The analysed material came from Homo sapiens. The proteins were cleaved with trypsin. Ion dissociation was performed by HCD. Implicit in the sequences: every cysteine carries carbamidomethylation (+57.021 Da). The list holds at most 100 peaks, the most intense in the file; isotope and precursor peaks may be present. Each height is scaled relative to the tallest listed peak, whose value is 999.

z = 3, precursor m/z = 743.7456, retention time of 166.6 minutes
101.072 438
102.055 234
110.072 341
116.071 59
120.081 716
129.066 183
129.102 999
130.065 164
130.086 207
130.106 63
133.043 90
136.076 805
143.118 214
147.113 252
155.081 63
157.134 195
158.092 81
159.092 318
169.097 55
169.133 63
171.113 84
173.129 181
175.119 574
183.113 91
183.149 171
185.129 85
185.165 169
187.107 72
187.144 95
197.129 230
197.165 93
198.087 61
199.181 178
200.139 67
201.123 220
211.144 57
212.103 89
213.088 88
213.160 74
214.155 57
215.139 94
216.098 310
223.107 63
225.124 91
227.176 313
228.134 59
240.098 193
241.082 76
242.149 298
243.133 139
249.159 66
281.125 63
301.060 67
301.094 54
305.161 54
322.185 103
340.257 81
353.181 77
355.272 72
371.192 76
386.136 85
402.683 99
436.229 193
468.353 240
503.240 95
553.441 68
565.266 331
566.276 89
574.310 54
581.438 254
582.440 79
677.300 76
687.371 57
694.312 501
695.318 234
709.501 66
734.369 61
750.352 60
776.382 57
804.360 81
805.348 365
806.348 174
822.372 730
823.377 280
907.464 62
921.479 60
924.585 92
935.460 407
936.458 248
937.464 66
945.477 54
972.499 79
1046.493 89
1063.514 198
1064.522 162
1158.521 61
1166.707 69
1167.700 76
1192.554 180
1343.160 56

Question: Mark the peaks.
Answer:
- 175.119: y1
- 322.185: y2
- 436.229: y3
- 565.266: y4
- 694.312: y5
- 822.372: y6
- 935.460: y7
- 1063.514: y8
- 1192.554: y9
- 355.272: b3
- 468.353: b4
- 581.438: b5
- 709.501: b6
- 924.585: b8
- 1166.707: b10
- 158.092: y1-NH3
- 305.161: y2-NH3
- 804.360: y6-H2O
- 805.348: y6-NH3
- 402.683: y6-H2O(2+)
- 1046.493: y8-NH3
- 169.133: b3-H2O(2+)
- 553.441: a5
- 340.257: int(LLL)
- 353.181: int(QLE-H2O)
- 371.192: int(QLE)
- 101.072: Imm-Q
- 102.055: Imm-E
- 120.081: Imm-F
- 582.440: b5 M+1
- 695.318: y5 M+1
- 806.348: y6-NH3 M+1
- 823.377: y6 M+1
- 936.458: y7 M+1
- 937.464: y7 M+2
- 1064.522: y8 M+1

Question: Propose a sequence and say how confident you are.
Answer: KLLLLQSQLEQLQEENFR
Confidence in the match: 99%

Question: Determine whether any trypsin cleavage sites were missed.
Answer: The missed-cleavage count is 1, with no cut after K1.